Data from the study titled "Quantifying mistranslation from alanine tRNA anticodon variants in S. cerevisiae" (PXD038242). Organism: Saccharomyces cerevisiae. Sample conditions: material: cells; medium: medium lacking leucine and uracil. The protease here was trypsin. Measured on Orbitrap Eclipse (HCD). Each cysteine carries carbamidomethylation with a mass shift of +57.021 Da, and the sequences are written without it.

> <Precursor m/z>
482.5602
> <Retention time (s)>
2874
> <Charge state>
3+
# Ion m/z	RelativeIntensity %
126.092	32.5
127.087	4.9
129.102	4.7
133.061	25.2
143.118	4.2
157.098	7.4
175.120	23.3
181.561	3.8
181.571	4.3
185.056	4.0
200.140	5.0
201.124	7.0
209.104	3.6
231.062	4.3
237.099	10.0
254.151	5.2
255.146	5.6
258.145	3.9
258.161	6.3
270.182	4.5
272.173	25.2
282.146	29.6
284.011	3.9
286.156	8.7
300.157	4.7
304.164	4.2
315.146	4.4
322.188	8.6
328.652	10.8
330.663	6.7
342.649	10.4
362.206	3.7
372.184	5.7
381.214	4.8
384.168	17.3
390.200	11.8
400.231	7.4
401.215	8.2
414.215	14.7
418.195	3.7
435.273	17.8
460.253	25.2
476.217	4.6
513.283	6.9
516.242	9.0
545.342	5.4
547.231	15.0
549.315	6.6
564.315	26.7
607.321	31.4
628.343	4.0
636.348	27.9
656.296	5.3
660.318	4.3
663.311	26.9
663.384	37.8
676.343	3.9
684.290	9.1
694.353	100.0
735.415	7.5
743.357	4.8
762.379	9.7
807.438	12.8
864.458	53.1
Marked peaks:
  175.120 y1
  272.173 y2
  401.215 y3
  516.242 y4
  663.311 y5
  762.379 y6
  237.099 b2
  384.168 b3
  547.231 b4
  684.290 b5
  342.649 b5²⁺
  255.146 y2-NH3
  209.104 a2
  656.296 a5
Rank 1: (+42.01)-GHFYHVFDEPR
Reliability: 0.85
Monoisotopic mass: 1444.6524 Da
Intensity explained: 22%
Bonds covered: 9 of 10
From protein: Protein CWH43 (CWH43, P25618)
Residues: 940-950
Neutral mass: 1444.659 Da
Order taken from the database: G1-H2